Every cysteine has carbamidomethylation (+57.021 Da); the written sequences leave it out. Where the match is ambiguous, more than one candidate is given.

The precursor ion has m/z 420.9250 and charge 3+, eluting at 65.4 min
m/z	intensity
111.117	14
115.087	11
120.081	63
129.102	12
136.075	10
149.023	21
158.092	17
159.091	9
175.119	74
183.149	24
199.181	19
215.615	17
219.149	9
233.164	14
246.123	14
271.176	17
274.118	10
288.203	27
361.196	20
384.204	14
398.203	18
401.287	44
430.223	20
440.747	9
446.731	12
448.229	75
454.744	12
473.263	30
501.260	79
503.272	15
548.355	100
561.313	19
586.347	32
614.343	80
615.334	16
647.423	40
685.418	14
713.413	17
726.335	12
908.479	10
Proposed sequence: RICALVFLIR, firm, 99%
PTMs: only the fixed ones | Theoretical neutral mass: 1259.7536 Da | Precursor mass error: -0.4 ppm | Share of listed intensity explained: 63% | Bond coverage: 7 of 9 | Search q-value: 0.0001 | Measured neutral mass: 1259.753 Da
Ions assigned:
* 120.08 = immonium F
* 158.09 = y1-NH3
* 175.12 = y1
* 215.62 = b3++
* 271.18 = y2-NH3
* 288.20 = y2
* 401.29 = y3
* 430.22 = b3
* 473.26 = a4
* 501.26 = b4
* 548.36 = y4
* 586.35 = a5
* 614.34 = b5
* 647.42 = y5
* 685.42 = a6
* 713.41 = b6

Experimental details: The sample was prepared from Moorella thermoacetica ATCC 39073. The study asks how sporulation temperature affects the structure and protein composition of Moorella thermoacetica spores. Spores were produced at the optimal (55 °C) or low-limit (45 °C) temperature, and total spore protein extracts were compared by label-free shotgun proteomics on three biological replicates per temperature. Spores lysed by bead beating, proteins given a short SDS-PAGE migration and in-gel trypsin digestion; nanoLC C18 75-min gradient on a Q Exactive Plus, data-dependent HCD, label-free spectral counting. The sample: strain: ATCC 39073; material: spores; treatment: sporulation at 55 °C; medium: meat liver agar; extract: total spore protein extract. The protease here was trypsin. Acquired on Exactive Plus with HCD.